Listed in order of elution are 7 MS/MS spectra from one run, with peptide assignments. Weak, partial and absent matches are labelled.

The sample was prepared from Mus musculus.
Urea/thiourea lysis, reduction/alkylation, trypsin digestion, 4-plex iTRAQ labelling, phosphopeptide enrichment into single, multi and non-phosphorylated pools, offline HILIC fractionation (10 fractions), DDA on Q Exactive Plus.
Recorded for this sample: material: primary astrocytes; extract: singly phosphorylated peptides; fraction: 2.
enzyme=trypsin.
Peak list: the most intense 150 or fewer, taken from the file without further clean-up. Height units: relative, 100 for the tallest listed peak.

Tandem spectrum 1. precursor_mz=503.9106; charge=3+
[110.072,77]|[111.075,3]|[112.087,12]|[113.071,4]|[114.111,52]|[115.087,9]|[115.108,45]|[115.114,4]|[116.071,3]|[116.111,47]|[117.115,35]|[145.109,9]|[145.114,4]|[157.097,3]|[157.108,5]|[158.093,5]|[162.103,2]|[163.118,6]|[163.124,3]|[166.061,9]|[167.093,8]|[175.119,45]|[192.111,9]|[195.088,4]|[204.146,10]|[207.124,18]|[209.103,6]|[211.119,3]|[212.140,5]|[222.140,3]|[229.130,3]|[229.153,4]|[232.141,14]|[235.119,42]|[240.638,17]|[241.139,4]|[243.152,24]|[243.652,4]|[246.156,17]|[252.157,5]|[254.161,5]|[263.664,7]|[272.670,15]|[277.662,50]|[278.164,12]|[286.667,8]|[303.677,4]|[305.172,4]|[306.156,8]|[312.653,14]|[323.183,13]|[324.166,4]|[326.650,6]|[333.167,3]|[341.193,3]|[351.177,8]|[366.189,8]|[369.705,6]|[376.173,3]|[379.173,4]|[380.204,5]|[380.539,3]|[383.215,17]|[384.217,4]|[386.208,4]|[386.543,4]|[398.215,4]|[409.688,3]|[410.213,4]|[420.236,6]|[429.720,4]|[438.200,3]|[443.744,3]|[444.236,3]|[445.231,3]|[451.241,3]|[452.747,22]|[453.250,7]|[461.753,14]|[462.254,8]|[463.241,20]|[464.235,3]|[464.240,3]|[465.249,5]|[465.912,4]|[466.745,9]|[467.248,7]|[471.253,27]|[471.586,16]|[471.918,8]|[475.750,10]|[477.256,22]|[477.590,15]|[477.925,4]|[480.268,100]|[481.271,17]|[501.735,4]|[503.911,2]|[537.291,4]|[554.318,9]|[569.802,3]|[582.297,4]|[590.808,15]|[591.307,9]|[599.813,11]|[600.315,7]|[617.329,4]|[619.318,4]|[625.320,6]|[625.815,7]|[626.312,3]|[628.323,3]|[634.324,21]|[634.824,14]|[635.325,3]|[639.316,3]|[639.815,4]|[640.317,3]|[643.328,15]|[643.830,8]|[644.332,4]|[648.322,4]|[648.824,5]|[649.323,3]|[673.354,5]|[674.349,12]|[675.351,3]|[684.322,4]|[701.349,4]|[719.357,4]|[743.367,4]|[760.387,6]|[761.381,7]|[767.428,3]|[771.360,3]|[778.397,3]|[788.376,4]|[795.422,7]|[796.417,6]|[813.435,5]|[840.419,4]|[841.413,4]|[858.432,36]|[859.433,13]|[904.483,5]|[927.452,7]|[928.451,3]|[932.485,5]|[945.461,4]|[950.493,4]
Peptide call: [iTRAQ4plex]-SPRS[Phospho]PSGHPHAR (99%)
Error: -1.3 ppm
Fragment ions:
175.119 → y1
246.156 → y2
383.215 → y3
192.111 → y3++
480.268 → y4
240.638 → y4++
617.329 → y5
674.349 → y6
761.381 → y7
858.432 → y8
429.720 → y8++
232.141 → b1
243.152 → b3++
326.650 → b4++
157.108 → y1-H2O
158.093 → y1-NH3
229.130 → y2-NH3
366.189 → y3-NH3
462.254 → y4-H2O
463.241 → y4-NH3
743.367 → y7-H2O
840.419 → y8-H2O
841.413 → y8-NH3
927.452 → y9-H3PO4
464.235 → y9-H3PO4++
590.808 → y11-H3PO4++
554.318 → b4-H3PO4
277.662 → b4-H3PO4++
369.705 → b6-H3PO4++
409.688 → b6-H2O++
795.422 → b7-H3PO4
398.215 → b7-H3PO4++
438.200 → b7-H2O++
932.485 → b8-H3PO4
466.745 → b8-H3PO4++
619.318 → b11-H3PO4++
204.146 → a1
471.253 → parent-H3PO4+++
503.911 → parent+++
167.093 → internal GH-CO
195.088 → internal GH
207.124 → internal HP-CO
209.103 → internal HA
235.119 → internal HP
254.161 → internal PR
306.156 → internal PHA
379.173 → internal PSGH
110.072 → imm(H)
112.087 → imm(R-NH3)
145.109 → tag ion
114.111 → reporter
115.108 → reporter
115.114 → reporter
116.111 → reporter
117.115 → reporter
111.075 → imm(H) isotope
241.139 → y4++ isotope
243.652 → b3++ isotope
278.164 → b4-H3PO4++ isotope
384.217 → y3 isotope
464.240 → y4-NH3 isotope
467.248 → b8-H3PO4++ isotope
471.586 → parent-H3PO4+++ isotope
471.918 → parent-H3PO4+++ 2nd isotope
481.271 → y4 isotope
591.307 → y11-H3PO4++ isotope
675.351 → y6 isotope
859.433 → y8 isotope
928.451 → y9-H3PO4 isotope

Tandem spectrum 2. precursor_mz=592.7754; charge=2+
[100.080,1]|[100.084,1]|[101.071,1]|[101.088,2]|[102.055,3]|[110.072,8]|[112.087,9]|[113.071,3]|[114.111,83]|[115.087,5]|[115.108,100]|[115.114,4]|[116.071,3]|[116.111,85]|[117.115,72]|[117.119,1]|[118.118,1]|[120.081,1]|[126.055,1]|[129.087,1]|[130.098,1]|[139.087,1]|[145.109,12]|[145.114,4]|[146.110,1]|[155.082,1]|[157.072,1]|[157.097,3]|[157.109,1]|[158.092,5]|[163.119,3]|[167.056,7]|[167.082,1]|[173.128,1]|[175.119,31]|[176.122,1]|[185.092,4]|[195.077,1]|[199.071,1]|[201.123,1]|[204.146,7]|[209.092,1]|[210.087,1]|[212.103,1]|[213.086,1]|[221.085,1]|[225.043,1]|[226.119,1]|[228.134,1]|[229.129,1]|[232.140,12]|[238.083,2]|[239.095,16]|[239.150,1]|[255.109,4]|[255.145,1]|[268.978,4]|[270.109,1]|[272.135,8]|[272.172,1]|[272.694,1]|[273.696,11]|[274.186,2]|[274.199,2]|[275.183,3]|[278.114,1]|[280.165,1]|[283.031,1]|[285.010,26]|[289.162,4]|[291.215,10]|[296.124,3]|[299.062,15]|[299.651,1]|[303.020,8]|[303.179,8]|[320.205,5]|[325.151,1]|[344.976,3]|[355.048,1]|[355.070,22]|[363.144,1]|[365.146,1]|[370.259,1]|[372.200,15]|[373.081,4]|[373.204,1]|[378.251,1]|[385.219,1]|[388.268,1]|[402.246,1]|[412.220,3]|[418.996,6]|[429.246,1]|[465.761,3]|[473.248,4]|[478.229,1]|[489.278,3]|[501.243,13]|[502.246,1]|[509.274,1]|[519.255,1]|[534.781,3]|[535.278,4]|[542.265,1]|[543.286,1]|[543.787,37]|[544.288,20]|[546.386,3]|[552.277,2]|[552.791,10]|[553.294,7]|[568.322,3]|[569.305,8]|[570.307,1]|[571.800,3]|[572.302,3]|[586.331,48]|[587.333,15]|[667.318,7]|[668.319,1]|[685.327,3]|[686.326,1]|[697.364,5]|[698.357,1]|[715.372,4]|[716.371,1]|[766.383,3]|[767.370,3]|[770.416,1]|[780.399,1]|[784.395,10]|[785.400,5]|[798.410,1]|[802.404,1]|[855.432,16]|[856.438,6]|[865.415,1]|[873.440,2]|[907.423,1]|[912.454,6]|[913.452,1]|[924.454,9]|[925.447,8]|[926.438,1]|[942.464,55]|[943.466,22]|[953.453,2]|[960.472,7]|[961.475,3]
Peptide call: [iTRAQ4plex]-SAS[Phospho]EPSLNR (99%)
Error: +0.5 ppm
Fragment ions:
175.119 → y1
289.162 → y2
402.246 → y3
489.278 → y4
586.331 → y5
715.372 → y6
232.140 → b1
303.179 → b2
157.109 → y1-H2O
158.092 → y1-NH3
272.135 → y2-NH3
385.219 → y3-NH3
568.322 → y5-H2O
569.305 → y5-NH3
697.364 → y6-H2O
784.395 → y7-H3PO4
855.432 → y8-H3PO4
372.200 → b3-H3PO4
501.243 → b4-H3PO4
685.327 → b6-H3PO4
798.410 → b7-H3PO4
912.454 → b8-H3PO4
204.146 → a1
275.183 → a2
543.787 → parent-H3PO4++
157.097 → internal PS-CO
167.082 → internal PS-H2O
173.128 → internal SL-CO
185.092 → internal PS
201.123 → internal SL
228.134 → internal LN
412.220 → internal PSLN
102.055 → imm(E)
112.087 → imm(R-NH3)
145.109 → tag ion
114.111 → reporter
115.108 → reporter
115.114 → reporter
116.111 → reporter
117.115 → reporter
117.119 → reporter
118.118 → reporter isotope
146.110 → tag ion isotope
176.122 → y1 isotope
373.204 → b3-H3PO4 isotope
502.246 → b4-H3PO4 isotope
544.288 → parent-H3PO4++ isotope
570.307 → y5-NH3 isotope
587.333 → y5 isotope
686.326 → b6-H3PO4 isotope
716.371 → y6 isotope
785.400 → y7-H3PO4 isotope
856.438 → y8-H3PO4 isotope
913.452 → b8-H3PO4 isotope

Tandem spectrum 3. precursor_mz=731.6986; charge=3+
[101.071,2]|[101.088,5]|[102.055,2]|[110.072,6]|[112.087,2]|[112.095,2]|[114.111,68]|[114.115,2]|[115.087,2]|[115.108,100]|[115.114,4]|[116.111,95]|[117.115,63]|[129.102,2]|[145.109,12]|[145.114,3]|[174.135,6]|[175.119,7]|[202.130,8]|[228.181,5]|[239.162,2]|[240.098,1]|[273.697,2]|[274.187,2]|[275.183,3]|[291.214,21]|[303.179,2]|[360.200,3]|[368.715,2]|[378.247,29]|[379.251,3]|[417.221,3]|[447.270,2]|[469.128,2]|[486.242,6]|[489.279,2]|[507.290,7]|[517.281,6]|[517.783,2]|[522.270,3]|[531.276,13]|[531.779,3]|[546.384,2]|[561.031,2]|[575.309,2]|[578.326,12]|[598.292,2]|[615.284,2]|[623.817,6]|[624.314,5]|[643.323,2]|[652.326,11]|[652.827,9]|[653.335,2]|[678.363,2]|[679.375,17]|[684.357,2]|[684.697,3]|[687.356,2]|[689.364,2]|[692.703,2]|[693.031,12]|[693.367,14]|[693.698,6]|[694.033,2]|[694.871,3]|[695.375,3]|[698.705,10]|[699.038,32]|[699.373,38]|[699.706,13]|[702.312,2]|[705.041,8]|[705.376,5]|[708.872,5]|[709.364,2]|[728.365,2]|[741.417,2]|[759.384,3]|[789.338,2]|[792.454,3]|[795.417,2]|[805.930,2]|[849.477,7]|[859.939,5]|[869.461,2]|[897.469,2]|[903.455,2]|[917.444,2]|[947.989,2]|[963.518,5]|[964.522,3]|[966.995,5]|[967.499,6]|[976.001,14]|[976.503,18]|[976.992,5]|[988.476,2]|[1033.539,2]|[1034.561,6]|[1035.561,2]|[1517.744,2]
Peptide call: [iTRAQ4plex]-GTGGS[Phospho]ESSK[iTRAQ4plex]ANGLTAESK[iTRAQ4plex] (75%) or [iTRAQ4plex]-GTGGSES[Phospho]SK[iTRAQ4plex]ANGLTAESK[iTRAQ4plex] (15%) or [iTRAQ4plex]-GTGGSESS[Phospho]K[iTRAQ4plex]ANGLTAESK[iTRAQ4plex] (10%)
Fragment ions (first sequence):
291.214 → y1
378.247 → y2
507.290 → y3
578.326 → y4
679.375 → y5
792.454 → y6
849.477 → y7
963.518 → y8
1034.561 → y9
917.444 → y15++
202.130 → b1
303.179 → b2
360.200 → b3
417.221 → b4
274.187 → y1-NH3
489.279 → y3-H2O
486.242 → b5-H3PO4
615.284 → b6-H3PO4
702.312 → b7-H3PO4
789.338 → b8-H3PO4
531.276 → b9-H3PO4++
623.817 → b11-H3PO4++
652.326 → b12-H3PO4++
708.872 → b13-H3PO4++
759.384 → b14-H3PO4++
174.135 → a1
275.183 → a2
699.038 → parent-H3PO4+++
447.270 → internal SSK[iTRAQ4plex]
102.055 → imm(E)
145.109 → tag ion
114.111 → reporter
114.115 → reporter
115.108 → reporter
115.114 → reporter
116.111 → reporter
117.115 → reporter
379.251 → y2 isotope
531.779 → b9-H3PO4++ isotope
624.314 → b11-H3PO4++ isotope
652.827 → b12-H3PO4++ isotope
699.373 → parent-H3PO4+++ isotope
699.706 → parent-H3PO4+++ 2nd isotope
964.522 → y8 isotope
1035.561 → y9 isotope

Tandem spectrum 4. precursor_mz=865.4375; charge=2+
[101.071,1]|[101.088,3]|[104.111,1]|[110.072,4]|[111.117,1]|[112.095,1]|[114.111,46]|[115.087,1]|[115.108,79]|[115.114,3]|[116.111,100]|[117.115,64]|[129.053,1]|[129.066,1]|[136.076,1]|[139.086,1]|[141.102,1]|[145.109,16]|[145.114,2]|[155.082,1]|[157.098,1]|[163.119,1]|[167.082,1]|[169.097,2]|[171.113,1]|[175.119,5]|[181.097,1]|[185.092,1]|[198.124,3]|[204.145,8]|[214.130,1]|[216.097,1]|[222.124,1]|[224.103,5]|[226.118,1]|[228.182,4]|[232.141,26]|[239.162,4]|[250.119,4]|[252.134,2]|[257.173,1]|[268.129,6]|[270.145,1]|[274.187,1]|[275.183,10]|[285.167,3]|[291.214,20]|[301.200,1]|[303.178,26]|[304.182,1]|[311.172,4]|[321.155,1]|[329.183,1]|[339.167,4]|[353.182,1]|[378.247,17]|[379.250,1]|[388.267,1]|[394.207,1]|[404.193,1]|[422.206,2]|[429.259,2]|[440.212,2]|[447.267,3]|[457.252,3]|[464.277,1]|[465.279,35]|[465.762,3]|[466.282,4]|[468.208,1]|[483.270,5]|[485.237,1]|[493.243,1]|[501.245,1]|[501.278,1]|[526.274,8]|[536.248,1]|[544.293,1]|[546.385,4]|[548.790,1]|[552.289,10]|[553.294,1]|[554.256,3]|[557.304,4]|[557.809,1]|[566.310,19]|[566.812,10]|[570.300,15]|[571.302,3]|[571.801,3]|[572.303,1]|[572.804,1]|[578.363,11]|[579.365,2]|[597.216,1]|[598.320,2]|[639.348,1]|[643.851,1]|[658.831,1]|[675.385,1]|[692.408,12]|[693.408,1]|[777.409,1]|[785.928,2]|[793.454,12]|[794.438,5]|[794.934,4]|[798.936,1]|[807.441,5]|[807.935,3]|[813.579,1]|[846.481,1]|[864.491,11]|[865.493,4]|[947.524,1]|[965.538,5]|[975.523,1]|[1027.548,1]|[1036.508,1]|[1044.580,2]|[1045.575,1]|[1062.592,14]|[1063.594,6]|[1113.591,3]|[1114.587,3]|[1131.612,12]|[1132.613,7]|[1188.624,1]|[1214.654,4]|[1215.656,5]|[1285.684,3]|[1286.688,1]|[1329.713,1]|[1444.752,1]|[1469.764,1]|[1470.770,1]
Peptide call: [iTRAQ4plex]-SAPTS[Phospho]PTATNISSK[iTRAQ4plex] (99%)
Error: +3.8 ppm | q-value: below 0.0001
Fragment ions:
291.214 → y1
378.247 → y2
465.279 → y3
578.363 → y4
692.408 → y5
793.454 → y6
965.538 → y8
483.270 → y8++
1062.592 → y9
232.141 → b1
303.178 → b2
501.278 → b4
274.187 → y1-NH3
447.267 → y3-H2O
675.385 → y5-NH3
846.481 → y7-H2O
947.524 → y8-H2O
1044.580 → y9-H2O
1131.612 → y10-H3PO4
566.310 → y10-H3PO4++
1329.713 → y12-H3PO4
285.167 → b2-H2O
570.300 → b5-H3PO4
204.145 → a1
275.183 → a2
141.102 → internal AP-CO
169.097 → internal AP
216.097 → internal TN
252.134 → internal APT-H2O
270.145 → internal APT
311.172 → internal TNI-H2O
329.183 → internal TNI
485.237 → internal PTATN
598.320 → internal PTATNI
145.109 → tag ion
114.111 → reporter
115.108 → reporter
115.114 → reporter
116.111 → reporter
117.115 → reporter
304.182 → b2 isotope
379.250 → y2 isotope
466.282 → y3 isotope
566.812 → y10-H3PO4++ isotope
571.302 → b5-H3PO4 isotope
572.303 → b5-H3PO4 2nd isotope
579.365 → y4 isotope
693.408 → y5 isotope
1045.575 → y9-H2O isotope
1063.594 → y9 isotope
1132.613 → y10-H3PO4 isotope

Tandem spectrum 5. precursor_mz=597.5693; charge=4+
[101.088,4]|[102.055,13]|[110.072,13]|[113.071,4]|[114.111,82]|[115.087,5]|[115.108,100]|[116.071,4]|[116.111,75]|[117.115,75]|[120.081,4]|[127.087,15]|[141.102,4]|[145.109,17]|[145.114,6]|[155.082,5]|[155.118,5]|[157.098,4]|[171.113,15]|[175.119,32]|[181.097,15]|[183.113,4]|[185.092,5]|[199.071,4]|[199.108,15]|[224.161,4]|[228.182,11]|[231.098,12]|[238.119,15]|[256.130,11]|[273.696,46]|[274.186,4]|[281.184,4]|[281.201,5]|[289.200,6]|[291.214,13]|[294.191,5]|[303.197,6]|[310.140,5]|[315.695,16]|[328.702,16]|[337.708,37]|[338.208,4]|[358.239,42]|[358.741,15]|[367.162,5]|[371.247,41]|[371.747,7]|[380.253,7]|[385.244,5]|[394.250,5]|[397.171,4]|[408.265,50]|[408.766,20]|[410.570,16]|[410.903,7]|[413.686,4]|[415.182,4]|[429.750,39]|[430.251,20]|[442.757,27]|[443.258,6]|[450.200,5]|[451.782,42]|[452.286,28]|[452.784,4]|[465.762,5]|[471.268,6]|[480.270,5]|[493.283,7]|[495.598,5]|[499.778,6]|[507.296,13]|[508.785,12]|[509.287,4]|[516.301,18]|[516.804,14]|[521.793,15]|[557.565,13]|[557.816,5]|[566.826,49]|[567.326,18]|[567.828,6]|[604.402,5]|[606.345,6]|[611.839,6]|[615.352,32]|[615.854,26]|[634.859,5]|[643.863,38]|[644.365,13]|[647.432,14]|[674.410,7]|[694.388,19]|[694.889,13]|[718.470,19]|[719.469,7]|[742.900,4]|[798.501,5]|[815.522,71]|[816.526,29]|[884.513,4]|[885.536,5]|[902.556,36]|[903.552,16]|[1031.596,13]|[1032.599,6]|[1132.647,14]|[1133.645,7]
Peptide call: [iTRAQ4plex]-K[iTRAQ4plex]STS[Phospho]IDTGPTESPASLK[iTRAQ4plex]R (45%) or [iTRAQ4plex]-K[iTRAQ4plex]S[Phospho]TSIDTGPTESPASLK[iTRAQ4plex]R (30%) or [iTRAQ4plex]-K[iTRAQ4plex]ST[Phospho]SIDTGPTESPASLK[iTRAQ4plex]R (25%)
Fragment ions (first sequence):
175.119 → y1
224.161 → y2++
647.432 → y4
718.470 → y5
815.522 → y6
408.265 → y6++
902.556 → y7
451.782 → y7++
1031.596 → y8
516.301 → y8++
1132.647 → y9
566.826 → y9++
615.352 → y10++
410.570 → y10+++
643.863 → y11++
694.388 → y12++
303.197 → b3++
798.501 → y6-NH3
885.536 → y7-NH3
507.296 → y8-H2O++
557.816 → y9-H2O++
606.345 → y10-H2O++
634.859 → y11-H2O++
742.900 → y13-H2O++
294.191 → b3-H2O++
674.410 → b4-H3PO4
337.708 → b4-H3PO4++
394.250 → b5-H3PO4++
127.087 → internal GP-CO
155.082 → internal GP
157.098 → internal SP-CO
171.113 → internal PT-CO
181.097 → internal PT-H2O
185.092 → internal SP
199.108 → internal PT
231.098 → internal TE
238.119 → internal TGP-H2O
256.130 → internal TGP
415.182 → internal PTES
102.055 → imm(E)
145.109 → tag ion
114.111 → reporter
115.108 → reporter
116.111 → reporter
117.115 → reporter
338.208 → b4-H3PO4++ isotope
408.766 → y6++ isotope
410.903 → y10+++ isotope
452.286 → y7++ isotope
452.784 → y7++ 2nd isotope
516.804 → y8++ isotope
567.326 → y9++ isotope
567.828 → y9++ 2nd isotope
615.854 → y10++ isotope
644.365 → y11++ isotope
694.889 → y12++ isotope
719.469 → y5 isotope
816.526 → y6 isotope
903.552 → y7 isotope
1032.599 → y8 isotope
1133.645 → y9 isotope

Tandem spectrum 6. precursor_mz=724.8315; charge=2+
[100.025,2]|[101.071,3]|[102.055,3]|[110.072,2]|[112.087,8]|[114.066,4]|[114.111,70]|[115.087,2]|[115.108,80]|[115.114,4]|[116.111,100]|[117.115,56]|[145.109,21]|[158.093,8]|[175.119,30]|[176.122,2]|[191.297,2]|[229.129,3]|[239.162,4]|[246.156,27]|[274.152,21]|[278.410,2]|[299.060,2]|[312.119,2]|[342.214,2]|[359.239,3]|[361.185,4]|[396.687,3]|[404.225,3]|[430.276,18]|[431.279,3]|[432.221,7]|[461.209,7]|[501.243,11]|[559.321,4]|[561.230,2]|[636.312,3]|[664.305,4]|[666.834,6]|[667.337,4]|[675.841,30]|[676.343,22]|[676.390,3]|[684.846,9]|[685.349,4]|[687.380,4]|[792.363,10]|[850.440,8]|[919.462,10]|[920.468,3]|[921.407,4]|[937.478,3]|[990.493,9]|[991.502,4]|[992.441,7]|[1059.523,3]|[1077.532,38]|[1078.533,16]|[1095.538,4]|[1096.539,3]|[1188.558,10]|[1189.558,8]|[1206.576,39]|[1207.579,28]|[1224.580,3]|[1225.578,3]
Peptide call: [iTRAQ4plex]-ESAS[Phospho]YQEALAR (99%)
Error: +1.3 ppm | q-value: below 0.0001
Fragment ions:
175.119 → y1
246.156 → y2
359.239 → y3
430.276 → y4
559.321 → y5
687.380 → y6
850.440 → y7
274.152 → b1
361.185 → b2
432.221 → b3
158.093 → y1-NH3
229.129 → y2-NH3
342.214 → y3-NH3
919.462 → y8-H3PO4
990.493 → y9-H3PO4
1077.532 → y10-H3PO4
501.243 → b4-H3PO4
664.305 → b5-H3PO4
792.363 → b6-H3PO4
921.407 → b7-H3PO4
992.441 → b8-H3PO4
404.225 → a3
675.841 → parent-H3PO4++
101.071 → imm(Q)
102.055 → imm(E)
112.087 → imm(R-NH3)
145.109 → tag ion
114.111 → reporter
115.108 → reporter
115.114 → reporter
116.111 → reporter
117.115 → reporter
176.122 → y1 isotope
431.279 → y4 isotope
676.343 → parent-H3PO4++ isotope
920.468 → y8-H3PO4 isotope
991.502 → y9-H3PO4 isotope
1078.533 → y10-H3PO4 isotope

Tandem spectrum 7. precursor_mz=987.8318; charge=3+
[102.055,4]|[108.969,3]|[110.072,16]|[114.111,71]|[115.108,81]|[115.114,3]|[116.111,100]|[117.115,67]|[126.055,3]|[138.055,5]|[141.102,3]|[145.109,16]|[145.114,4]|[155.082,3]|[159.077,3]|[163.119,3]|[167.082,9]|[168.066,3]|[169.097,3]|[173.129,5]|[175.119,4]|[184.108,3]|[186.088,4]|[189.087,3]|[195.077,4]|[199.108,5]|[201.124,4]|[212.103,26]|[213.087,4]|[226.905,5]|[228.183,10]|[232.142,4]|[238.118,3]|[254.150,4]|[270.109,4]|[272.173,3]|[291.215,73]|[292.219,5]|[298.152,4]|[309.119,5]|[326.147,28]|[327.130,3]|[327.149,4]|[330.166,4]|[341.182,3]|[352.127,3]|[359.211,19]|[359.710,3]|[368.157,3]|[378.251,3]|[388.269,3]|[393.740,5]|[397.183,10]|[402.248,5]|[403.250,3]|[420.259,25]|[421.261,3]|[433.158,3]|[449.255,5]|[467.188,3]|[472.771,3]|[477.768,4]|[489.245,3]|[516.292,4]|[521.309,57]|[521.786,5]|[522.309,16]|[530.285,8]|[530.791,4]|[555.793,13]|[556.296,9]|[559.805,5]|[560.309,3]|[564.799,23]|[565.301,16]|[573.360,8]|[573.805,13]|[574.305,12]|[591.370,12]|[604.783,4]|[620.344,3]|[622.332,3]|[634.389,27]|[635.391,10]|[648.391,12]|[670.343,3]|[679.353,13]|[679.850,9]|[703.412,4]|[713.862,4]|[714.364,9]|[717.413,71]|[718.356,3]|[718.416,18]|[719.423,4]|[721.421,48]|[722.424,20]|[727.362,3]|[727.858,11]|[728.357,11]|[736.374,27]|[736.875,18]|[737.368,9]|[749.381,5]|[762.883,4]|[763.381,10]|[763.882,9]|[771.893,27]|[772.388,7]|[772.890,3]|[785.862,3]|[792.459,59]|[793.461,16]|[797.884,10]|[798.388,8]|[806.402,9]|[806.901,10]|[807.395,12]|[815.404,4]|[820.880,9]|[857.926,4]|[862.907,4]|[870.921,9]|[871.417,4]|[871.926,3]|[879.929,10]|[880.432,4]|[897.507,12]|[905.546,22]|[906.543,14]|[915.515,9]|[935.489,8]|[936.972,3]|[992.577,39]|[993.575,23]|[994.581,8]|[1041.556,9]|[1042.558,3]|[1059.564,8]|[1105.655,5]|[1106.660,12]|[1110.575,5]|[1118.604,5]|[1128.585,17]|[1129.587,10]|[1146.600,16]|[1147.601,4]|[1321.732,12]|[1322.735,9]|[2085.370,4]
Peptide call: [iTRAQ4plex]-SSK[iTRAQ4plex]GS[Phospho]PTGSSPNNASELSLASLTEK[iTRAQ4plex] (90%)
Error: +1.0 ppm | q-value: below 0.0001
Fragment ions:
291.215 → y1
420.259 → y2
521.309 → y3
634.389 → y4
721.421 → y5
792.459 → y6
905.546 → y7
992.577 → y8
1105.655 → y9
1321.732 → y11
232.142 → b1
591.370 → b3
648.391 → b4
820.880 → b14++
402.248 → y2-H2O
703.412 → y5-H2O
573.360 → b3-H2O
717.413 → b5-H3PO4
359.211 → b5-H3PO4++
915.515 → b7-H3PO4
1059.564 → b9-H3PO4
530.285 → b9-H3PO4++
1146.600 → b10-H3PO4
573.805 → b10-H3PO4++
622.332 → b11-H3PO4++
679.353 → b12-H3PO4++
736.374 → b13-H3PO4++
771.893 → b14-H3PO4++
879.929 → b16-H3PO4++
159.077 → internal TG
173.129 → internal LS-CO
184.108 → internal PN-CO
186.088 → internal NA
199.108 → internal PT
201.124 → internal LS
212.103 → internal PN
326.147 → internal PNN
330.166 → internal SEL
397.183 → internal PNNA
102.055 → imm(E)
145.109 → tag ion
114.111 → reporter
115.108 → reporter
115.114 → reporter
116.111 → reporter
117.115 → reporter
292.219 → y1 isotope
327.149 → internal PNN isotope
359.710 → b5-H3PO4++ isotope
403.250 → y2-H2O isotope
421.261 → y2 isotope
522.309 → y3 isotope
530.791 → b9-H3PO4++ isotope
574.305 → b10-H3PO4++ isotope
635.391 → y4 isotope
679.850 → b12-H3PO4++ isotope
718.416 → b5-H3PO4 isotope
719.423 → b5-H3PO4 2nd isotope
722.424 → y5 isotope
736.875 → b13-H3PO4++ isotope
772.388 → b14-H3PO4++ isotope
772.890 → b14-H3PO4++ 2nd isotope
793.461 → y6 isotope
880.432 → b16-H3PO4++ isotope
906.543 → y7 isotope
993.575 → y8 isotope
994.581 → y8 2nd isotope
1147.601 → b10-H3PO4 isotope
1322.735 → y11 isotope